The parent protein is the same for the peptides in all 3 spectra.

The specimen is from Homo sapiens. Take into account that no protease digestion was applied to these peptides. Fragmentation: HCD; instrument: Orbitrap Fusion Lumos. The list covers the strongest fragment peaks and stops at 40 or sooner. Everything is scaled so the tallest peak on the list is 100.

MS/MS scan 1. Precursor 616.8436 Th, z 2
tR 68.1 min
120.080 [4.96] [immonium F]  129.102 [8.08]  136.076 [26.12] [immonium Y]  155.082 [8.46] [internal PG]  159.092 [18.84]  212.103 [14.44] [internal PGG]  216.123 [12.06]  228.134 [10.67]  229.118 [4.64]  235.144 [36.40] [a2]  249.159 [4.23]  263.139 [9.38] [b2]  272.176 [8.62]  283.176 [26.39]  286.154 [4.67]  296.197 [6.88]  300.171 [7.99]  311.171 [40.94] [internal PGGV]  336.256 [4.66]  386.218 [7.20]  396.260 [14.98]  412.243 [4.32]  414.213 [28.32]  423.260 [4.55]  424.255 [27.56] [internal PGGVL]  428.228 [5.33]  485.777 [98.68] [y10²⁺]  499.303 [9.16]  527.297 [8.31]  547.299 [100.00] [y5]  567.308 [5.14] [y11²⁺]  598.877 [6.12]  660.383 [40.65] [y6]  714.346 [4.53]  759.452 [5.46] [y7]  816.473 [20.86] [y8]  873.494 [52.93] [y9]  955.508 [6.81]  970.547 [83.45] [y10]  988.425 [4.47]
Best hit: VYPGGVLPGARF (confidence 0.99)

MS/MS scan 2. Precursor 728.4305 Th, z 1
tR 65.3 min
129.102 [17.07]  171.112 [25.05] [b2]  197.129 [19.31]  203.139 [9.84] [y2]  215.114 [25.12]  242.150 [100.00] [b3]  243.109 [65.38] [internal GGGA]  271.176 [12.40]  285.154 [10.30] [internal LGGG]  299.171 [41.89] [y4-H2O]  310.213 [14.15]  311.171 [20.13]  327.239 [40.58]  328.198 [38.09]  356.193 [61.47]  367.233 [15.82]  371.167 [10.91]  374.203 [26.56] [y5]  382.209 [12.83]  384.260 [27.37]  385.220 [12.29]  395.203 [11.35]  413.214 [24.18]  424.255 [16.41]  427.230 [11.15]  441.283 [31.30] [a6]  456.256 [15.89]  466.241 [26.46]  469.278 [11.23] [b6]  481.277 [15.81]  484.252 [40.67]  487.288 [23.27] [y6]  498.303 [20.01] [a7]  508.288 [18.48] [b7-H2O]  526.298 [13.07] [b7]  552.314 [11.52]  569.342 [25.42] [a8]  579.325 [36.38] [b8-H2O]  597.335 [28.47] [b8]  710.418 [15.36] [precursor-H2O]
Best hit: LGALGGGAL (confidence 0.99)

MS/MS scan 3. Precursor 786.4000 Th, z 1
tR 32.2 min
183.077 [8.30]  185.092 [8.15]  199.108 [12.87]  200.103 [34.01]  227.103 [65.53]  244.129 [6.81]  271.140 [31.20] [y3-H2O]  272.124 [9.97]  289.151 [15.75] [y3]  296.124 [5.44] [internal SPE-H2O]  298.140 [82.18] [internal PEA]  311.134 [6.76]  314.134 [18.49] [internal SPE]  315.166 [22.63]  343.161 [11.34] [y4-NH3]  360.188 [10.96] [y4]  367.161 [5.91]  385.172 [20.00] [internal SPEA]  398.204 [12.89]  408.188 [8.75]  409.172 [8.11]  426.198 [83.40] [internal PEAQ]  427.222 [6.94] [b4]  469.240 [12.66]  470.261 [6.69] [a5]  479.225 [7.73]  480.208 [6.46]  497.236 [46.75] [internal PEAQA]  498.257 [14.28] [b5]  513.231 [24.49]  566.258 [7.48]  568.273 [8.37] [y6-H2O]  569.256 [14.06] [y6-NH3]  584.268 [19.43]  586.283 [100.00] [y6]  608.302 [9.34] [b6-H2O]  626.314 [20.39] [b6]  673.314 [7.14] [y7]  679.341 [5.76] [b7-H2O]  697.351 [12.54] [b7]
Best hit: ISPEAQAA (confidence 0.99)

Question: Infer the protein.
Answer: Elastin (ELN, P15502).

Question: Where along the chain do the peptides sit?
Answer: LGALGGGAL (48-56), VYPGGVLPGARF (149-160), ISPEAQAA (437-444).

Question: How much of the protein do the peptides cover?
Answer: Covered: 29 of 786 residues = 4%.